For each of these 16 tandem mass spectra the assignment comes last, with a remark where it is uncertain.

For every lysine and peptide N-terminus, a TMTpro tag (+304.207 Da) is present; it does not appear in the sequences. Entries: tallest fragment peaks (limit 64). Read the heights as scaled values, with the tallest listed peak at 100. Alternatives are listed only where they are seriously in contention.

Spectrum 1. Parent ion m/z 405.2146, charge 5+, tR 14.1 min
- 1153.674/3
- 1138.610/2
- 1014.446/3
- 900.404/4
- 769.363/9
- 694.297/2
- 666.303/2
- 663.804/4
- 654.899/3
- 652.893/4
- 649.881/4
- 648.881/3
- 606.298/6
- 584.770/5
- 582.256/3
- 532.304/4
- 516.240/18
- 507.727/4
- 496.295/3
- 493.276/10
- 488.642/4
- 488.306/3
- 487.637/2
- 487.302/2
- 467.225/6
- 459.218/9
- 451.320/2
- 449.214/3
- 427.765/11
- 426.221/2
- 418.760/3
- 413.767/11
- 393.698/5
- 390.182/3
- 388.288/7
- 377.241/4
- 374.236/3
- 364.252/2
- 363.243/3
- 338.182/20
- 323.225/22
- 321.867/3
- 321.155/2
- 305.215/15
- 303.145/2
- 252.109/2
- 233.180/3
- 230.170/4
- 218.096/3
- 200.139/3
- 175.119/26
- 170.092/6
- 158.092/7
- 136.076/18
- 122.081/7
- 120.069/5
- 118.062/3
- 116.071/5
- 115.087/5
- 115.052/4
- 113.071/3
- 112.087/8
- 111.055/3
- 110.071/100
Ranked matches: no peptide assigned

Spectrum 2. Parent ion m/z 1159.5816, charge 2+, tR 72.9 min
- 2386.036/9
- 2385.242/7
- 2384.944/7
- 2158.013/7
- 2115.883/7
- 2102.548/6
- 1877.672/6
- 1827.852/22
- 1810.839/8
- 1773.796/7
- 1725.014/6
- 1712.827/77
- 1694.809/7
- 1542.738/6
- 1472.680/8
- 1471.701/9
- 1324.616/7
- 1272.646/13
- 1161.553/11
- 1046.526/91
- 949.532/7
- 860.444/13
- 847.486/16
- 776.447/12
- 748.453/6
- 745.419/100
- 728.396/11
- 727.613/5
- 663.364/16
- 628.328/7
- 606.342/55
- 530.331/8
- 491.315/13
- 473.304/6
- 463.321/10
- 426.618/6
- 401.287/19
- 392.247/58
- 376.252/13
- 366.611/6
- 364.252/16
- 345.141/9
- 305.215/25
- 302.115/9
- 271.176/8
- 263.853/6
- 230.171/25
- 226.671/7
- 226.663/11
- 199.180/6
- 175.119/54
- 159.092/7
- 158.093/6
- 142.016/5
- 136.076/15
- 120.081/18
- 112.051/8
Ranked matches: no confident match

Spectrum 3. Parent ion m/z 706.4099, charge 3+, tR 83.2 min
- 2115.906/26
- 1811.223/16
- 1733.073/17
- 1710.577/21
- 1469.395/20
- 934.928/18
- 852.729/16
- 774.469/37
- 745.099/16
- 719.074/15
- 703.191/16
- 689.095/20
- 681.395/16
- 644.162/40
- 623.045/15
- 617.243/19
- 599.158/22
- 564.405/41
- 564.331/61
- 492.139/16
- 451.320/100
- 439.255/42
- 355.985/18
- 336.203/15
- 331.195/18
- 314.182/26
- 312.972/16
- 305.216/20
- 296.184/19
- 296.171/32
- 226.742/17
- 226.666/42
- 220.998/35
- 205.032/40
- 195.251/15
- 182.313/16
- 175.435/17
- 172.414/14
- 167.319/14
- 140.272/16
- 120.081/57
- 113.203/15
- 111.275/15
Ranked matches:
  STAPLLDVFSSMLK - leaning, 80%
Marked peaks:
451.32,y1
564.33,b3
120.08,immonium F
439.26,int(PLLD)
564.41,y2
774.47,b5
305.22,cleaved tag

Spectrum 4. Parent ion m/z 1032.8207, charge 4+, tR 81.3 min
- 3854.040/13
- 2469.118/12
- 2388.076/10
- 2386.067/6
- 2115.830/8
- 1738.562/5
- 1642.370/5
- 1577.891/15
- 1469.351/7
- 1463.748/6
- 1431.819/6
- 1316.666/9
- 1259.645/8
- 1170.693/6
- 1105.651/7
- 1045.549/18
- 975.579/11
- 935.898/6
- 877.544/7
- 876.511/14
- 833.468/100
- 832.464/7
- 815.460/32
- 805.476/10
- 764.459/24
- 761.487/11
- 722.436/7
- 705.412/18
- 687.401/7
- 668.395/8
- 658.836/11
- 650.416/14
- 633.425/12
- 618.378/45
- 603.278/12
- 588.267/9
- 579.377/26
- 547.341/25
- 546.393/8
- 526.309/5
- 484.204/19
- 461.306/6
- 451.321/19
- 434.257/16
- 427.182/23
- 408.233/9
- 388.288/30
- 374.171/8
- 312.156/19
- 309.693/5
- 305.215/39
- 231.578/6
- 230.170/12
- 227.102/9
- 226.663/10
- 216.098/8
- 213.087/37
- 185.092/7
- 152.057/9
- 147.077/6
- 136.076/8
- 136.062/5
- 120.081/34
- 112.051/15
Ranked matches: not identified

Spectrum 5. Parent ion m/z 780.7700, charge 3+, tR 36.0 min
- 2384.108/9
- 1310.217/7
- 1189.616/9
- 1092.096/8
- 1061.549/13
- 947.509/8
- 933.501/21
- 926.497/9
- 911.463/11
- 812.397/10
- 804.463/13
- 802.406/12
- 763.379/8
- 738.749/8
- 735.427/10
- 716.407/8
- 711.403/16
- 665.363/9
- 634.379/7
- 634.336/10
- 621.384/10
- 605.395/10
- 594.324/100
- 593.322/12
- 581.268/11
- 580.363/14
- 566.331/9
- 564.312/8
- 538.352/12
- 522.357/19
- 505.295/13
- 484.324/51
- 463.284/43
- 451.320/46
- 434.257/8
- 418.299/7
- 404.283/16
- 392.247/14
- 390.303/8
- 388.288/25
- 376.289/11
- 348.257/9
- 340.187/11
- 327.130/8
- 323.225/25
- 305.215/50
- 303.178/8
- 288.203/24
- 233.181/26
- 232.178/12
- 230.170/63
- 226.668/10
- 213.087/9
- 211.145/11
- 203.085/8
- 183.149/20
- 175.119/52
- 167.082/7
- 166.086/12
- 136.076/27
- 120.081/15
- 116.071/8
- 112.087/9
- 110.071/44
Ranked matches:
  VKNSTEFSQMEK - fairly confident, 90%
Marked peaks:
305.22,cleaved tag
451.32,y1
404.28,b1
711.40,y3
120.08,immonium F
580.36,y2
376.29,a1
926.50,y5
634.38,b6²⁺

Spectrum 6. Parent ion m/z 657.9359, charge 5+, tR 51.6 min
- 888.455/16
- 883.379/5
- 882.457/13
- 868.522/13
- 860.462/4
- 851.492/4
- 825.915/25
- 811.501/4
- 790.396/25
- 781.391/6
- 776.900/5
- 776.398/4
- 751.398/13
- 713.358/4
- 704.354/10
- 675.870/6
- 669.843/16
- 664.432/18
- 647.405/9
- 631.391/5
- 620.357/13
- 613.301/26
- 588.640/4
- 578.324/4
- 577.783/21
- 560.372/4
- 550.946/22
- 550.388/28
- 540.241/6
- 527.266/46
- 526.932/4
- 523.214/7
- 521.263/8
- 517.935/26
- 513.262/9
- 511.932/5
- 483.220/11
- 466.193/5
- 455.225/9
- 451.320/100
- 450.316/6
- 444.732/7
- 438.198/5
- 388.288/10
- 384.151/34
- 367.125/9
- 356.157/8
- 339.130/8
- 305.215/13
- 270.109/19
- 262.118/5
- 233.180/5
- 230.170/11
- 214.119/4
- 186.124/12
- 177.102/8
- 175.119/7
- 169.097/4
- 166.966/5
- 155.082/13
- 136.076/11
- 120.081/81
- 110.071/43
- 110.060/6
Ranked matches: no confident match

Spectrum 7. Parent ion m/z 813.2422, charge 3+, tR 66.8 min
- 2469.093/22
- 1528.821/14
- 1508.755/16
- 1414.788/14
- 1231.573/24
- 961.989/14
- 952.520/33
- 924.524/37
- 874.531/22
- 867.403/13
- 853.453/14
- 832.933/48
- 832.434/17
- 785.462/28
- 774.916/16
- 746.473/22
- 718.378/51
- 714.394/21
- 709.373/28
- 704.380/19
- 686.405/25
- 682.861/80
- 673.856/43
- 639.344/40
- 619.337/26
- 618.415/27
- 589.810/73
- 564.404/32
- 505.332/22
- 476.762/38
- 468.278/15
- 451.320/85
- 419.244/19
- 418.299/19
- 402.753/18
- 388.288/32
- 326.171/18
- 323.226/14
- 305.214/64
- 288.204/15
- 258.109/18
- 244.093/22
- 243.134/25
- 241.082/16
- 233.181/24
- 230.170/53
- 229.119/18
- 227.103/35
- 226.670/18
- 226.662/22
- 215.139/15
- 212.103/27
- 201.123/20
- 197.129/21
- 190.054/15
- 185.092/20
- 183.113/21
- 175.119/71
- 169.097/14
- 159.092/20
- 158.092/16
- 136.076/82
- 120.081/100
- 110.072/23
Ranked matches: no confident match

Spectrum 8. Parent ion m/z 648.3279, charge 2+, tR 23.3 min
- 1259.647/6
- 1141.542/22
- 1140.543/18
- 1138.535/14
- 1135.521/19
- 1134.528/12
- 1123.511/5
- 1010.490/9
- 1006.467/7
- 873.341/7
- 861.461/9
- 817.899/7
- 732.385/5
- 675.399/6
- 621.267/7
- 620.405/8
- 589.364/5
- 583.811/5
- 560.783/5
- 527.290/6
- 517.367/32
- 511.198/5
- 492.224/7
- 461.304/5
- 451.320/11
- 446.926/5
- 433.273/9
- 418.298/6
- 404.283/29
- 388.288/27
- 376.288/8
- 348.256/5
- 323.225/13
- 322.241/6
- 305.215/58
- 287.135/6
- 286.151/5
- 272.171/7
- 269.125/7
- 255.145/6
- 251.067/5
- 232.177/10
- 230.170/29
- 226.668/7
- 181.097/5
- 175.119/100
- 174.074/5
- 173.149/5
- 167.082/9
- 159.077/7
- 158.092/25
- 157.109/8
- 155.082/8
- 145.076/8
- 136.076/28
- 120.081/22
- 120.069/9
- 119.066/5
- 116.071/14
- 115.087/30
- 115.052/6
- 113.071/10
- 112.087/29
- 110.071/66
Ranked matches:
  LQEEGMER - leaning, 80%
Marked peaks:
175.12,y1
305.22,cleaved tag
112.09,immonium R-NH3
158.09,y1-NH3
861.46,b5
157.11,y1-H2O
492.22,y4
621.27,y5
675.40,b3
418.30,b1
287.14,y2-NH3
286.15,y2-H2O

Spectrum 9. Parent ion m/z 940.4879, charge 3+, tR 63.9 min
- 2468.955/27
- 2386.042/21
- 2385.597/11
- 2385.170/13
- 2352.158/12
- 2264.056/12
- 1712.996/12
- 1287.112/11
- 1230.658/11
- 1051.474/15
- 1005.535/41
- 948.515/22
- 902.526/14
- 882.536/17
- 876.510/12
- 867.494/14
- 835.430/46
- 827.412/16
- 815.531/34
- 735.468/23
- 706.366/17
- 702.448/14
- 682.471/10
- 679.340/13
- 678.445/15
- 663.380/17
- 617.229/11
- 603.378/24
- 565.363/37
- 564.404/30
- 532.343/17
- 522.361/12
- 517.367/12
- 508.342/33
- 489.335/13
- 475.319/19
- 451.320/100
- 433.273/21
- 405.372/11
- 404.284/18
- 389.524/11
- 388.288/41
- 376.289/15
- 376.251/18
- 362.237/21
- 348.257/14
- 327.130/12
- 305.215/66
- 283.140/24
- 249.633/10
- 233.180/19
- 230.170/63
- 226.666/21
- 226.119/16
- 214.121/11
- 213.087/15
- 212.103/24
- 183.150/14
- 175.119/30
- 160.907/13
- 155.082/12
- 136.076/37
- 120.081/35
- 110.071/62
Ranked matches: not identified

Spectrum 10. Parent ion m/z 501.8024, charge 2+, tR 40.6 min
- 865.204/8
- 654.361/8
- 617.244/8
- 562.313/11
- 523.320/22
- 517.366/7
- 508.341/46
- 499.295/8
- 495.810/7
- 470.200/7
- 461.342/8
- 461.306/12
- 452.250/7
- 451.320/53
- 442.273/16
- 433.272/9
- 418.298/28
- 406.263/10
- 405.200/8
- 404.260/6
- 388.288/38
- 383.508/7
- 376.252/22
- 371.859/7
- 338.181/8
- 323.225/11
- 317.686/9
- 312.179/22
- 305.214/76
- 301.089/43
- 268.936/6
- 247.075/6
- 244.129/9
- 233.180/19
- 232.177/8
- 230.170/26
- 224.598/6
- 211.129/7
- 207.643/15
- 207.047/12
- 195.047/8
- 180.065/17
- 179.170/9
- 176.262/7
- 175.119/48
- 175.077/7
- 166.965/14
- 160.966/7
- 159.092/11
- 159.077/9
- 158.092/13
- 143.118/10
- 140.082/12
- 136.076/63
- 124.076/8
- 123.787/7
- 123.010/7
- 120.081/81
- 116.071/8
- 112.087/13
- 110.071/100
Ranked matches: unassigned

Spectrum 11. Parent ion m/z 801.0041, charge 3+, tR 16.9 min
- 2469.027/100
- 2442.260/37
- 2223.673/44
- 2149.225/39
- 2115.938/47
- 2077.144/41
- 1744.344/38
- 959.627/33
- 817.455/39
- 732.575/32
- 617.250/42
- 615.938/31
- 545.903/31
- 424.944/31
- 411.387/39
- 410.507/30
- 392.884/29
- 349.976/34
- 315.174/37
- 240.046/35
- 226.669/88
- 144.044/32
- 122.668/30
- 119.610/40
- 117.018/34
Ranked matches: none found

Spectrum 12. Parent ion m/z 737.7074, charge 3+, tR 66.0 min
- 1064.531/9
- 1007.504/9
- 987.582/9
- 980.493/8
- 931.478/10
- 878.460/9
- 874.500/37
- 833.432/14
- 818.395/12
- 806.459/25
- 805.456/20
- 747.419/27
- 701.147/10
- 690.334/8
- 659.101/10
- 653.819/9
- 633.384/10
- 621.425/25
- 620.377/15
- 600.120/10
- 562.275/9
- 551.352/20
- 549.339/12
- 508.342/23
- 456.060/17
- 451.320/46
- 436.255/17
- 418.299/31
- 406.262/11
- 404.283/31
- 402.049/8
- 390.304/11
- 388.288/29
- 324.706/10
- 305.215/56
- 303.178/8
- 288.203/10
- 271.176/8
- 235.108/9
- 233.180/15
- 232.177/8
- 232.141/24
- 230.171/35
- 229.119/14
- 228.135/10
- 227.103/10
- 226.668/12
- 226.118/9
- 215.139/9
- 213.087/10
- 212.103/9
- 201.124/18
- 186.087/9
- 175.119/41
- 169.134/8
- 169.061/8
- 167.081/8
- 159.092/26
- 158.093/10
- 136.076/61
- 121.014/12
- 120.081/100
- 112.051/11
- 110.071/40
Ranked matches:
  LGNEDFNSVIQQMAQGR - fairly confident, 95%
Marked peaks:
120.08,immonium F
305.22,cleaved tag
175.12,y1
418.30,b1
232.14,y2
833.43,b5
818.40,y7
390.30,a1
158.09,y1-NH3
931.48,y8
562.28,y5
980.49,b6
690.33,y6

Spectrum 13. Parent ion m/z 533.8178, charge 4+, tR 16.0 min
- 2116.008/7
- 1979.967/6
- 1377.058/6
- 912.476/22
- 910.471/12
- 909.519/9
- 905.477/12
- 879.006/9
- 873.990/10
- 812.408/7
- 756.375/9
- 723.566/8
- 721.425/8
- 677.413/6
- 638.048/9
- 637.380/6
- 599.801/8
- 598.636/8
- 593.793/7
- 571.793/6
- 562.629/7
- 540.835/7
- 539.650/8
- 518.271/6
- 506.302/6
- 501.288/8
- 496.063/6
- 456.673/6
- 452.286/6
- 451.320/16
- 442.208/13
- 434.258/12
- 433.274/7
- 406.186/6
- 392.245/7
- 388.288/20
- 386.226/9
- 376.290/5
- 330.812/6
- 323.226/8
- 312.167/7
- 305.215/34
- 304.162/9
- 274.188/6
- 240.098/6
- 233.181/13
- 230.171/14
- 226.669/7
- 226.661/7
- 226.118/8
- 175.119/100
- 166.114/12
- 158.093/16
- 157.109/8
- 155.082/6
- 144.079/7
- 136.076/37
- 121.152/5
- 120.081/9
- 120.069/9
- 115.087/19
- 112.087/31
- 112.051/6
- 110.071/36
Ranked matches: no confident match

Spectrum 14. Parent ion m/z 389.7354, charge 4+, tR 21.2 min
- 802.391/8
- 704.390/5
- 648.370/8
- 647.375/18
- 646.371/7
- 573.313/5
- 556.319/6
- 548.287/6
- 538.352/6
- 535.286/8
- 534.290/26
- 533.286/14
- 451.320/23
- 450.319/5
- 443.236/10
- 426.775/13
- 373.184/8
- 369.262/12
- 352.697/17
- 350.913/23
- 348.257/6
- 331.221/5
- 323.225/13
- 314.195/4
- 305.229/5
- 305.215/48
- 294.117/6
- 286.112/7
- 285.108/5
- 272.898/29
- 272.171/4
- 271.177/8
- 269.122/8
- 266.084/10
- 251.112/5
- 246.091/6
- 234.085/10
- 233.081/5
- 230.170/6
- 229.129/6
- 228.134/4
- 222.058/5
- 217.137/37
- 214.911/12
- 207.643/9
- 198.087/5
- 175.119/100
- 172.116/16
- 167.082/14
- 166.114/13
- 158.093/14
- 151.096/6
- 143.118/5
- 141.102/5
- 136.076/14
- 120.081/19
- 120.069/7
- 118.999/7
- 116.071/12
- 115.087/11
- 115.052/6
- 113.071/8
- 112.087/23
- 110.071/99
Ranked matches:
  KDMLERR - leaning, 70%
Marked peaks:
175.12,y1
305.22,cleaved tag
112.09,immonium R-NH3
352.70,y5²⁺
158.09,y1-NH3
426.78,b2²⁺
166.11,y2²⁺
369.26,b1²⁺
443.24,y3-NH3
802.39,y6-NH3
556.32,y4-NH3
331.22,y2
704.39,y5
314.20,y2-NH3

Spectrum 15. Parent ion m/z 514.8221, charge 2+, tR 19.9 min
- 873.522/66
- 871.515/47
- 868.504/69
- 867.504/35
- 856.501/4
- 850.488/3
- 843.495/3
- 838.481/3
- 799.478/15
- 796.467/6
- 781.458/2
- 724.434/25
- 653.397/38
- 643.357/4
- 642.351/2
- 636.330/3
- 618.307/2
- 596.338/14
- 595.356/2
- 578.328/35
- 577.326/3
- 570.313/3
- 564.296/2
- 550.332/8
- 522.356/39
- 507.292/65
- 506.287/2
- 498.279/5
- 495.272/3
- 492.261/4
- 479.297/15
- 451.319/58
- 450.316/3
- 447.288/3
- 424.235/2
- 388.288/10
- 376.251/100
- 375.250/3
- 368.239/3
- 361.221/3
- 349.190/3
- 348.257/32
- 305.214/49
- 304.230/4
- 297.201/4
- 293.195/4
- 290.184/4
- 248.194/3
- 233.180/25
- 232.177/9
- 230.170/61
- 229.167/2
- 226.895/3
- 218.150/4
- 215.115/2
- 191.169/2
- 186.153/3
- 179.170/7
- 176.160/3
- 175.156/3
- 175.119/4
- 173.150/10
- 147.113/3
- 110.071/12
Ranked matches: not identified

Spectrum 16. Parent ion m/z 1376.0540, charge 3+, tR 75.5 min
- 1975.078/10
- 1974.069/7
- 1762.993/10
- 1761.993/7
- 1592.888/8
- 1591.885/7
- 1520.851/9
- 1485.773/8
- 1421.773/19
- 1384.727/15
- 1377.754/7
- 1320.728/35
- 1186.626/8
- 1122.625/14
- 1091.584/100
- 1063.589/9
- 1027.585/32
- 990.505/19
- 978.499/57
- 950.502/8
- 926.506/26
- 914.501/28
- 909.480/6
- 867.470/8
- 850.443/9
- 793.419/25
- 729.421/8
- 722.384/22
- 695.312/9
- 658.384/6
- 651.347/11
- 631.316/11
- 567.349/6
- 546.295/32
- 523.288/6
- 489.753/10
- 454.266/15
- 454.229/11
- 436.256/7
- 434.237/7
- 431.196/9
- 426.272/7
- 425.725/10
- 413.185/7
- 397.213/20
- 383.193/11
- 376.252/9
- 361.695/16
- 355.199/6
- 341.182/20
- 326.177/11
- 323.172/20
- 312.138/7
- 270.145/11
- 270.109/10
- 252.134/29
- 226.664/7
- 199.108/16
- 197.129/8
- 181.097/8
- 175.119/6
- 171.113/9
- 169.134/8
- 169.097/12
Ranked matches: no peptide assigned

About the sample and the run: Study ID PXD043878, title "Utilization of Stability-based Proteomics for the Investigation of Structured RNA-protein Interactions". Sample: Homo sapiens. The sample: strain: LNCaP; material: nuclear lysate. Cleaved with trypsin. Acquisition details: instrument Orbitrap Exploris 480, fragmentation HCD.